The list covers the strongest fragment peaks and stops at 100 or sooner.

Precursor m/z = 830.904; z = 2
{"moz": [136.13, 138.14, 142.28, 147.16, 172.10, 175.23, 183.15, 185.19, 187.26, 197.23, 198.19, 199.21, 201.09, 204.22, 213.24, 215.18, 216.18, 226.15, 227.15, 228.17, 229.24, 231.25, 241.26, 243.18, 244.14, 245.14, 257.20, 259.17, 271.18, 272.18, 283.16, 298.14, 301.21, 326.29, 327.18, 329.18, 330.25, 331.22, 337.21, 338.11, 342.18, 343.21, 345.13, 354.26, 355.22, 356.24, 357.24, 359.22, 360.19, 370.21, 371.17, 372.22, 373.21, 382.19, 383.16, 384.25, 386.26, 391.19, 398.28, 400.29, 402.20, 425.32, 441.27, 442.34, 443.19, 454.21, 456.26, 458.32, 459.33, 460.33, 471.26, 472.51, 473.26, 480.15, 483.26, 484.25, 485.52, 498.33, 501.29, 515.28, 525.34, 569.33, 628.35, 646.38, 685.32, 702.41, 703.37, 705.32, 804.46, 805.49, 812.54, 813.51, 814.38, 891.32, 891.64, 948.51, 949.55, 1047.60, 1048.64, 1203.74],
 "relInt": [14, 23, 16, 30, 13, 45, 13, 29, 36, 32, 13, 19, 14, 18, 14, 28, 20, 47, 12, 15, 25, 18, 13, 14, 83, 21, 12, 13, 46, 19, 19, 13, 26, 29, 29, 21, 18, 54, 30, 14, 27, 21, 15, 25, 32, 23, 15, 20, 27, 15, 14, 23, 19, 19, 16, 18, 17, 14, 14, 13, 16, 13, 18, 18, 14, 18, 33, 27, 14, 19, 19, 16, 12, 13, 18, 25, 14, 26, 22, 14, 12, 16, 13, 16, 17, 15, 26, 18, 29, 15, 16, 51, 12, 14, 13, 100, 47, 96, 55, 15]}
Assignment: ITENGVVGSTGGEESPK
Estimated confidence: almost certain, 99%
Other possibilities: nothing close
PTMs: none
Molecular formula: C68H113N19O29
Calculated monoisotopic mass: 1659.7952 Da
Backbone bonds with an ion: 13 of 16
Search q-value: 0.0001
Neutral mass: 1659.793 Da
Annotation:
ion	m/z
y1	147.16
a2	187.26
b2-H2O	197.23
b2	215.18
y2-H2O	226.15
y2	244.14
b3-H2O	326.29
y3	331.22
b4-NH3	441.27
b4	458.32
y4	460.33
b5-NH3	498.33
b5	515.28
y6-H2O	628.35
y6	646.38
y7	703.37
y8	804.46
y8 iso1	805.49
y9	891.32
y10	948.51
y10 iso1	949.55
y11	1047.60
y11 iso1	1048.64
y13	1203.74

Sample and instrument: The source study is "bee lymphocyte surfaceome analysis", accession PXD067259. Taxon: Apis mellifera. The sample: material: hemocytes; extract: cell-surface tryptic shaving peptides. Proteins were digested with trypsin. Tandem mass spectra were obtained on Orbitrap Exploris 240 by means of HCD fragmentation. The fragment scans are low resolution (about ±0.5 m/z).